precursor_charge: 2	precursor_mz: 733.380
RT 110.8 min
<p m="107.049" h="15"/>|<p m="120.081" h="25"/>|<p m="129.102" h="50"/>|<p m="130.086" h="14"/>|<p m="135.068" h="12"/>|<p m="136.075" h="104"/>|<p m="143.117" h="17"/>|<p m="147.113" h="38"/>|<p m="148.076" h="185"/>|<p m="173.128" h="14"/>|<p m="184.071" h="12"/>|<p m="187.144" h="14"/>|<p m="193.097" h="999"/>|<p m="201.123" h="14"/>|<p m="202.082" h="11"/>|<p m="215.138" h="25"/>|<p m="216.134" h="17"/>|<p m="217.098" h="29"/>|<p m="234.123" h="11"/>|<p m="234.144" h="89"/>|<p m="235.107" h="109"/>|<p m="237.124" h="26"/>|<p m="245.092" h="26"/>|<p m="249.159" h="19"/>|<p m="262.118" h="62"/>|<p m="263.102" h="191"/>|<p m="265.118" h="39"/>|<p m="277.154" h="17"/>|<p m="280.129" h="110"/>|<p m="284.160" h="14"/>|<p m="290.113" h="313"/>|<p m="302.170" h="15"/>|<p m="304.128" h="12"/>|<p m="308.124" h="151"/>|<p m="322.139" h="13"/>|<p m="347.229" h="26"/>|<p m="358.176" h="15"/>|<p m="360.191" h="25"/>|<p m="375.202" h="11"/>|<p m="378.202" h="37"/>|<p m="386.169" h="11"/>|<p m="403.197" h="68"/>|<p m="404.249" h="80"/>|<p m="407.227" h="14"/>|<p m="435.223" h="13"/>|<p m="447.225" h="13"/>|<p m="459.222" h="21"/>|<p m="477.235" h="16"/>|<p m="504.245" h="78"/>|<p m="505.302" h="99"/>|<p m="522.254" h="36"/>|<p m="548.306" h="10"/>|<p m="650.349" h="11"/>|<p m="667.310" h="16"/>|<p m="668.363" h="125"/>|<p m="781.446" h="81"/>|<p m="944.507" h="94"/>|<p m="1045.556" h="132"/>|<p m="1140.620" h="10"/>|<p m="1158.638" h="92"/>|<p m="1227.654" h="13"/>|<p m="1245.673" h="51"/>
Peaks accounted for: [(129.102, "y1-H2O"), (130.086, "y1-NH3"), (136.075, "imm Y"), (147.113, "y1"), (173.128, "int. SL-CO"), (187.144, "int. LT-CO"), (193.097, "a1"), (201.123, "int. SL"), (215.138, "int. LT"), (216.134, "y2-H2O"), (234.144, "y2"), (237.124, "int. TY-CO"), (249.159, "int. YI-CO"), (265.118, "int. TY"), (277.154, "int. YI"), (280.129, "a2"), (284.160, "int. SLT-H2O"), (290.113, "b2-H2O"), (302.170, "int. SLT"), (304.128, "int. YTG-H2O"), (308.124, "b2"), (322.139, "int. YTG"), (347.229, "y3"), (360.191, "int. LTY-H2O"), (378.202, "int. LTY"), (403.197, "b3-H2O"), (404.249, "y4"), (435.223, "int. IYTG"), (504.245, "b4-H2O"), (505.302, "y5"), (522.254, "b4"), (650.349, "y6-H2O"), (667.310, "b5-H2O"), (668.363, "y6"), (781.446, "y7"), (944.507, "y8"), (1045.556, "y9"), (1140.620, "y10-H2O"), (1158.638, "y10"), (1227.654, "y11-H2O"), (1245.673, "y11")]
Peptide matches:
1. [+57.0215]-YSLTYIYTGLSK (prob. 80%)
Precursor neutral mass: 1464.745 Da

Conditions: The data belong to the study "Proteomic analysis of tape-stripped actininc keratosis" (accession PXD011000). Organism(s): Homo sapiens. Experimental condition: material: skin stratum corneum (tape strip); clinical group: normal skin. The proteins underwent trypsin digestion. The spectra come from Q Exactive, and fragmentation was by HCD.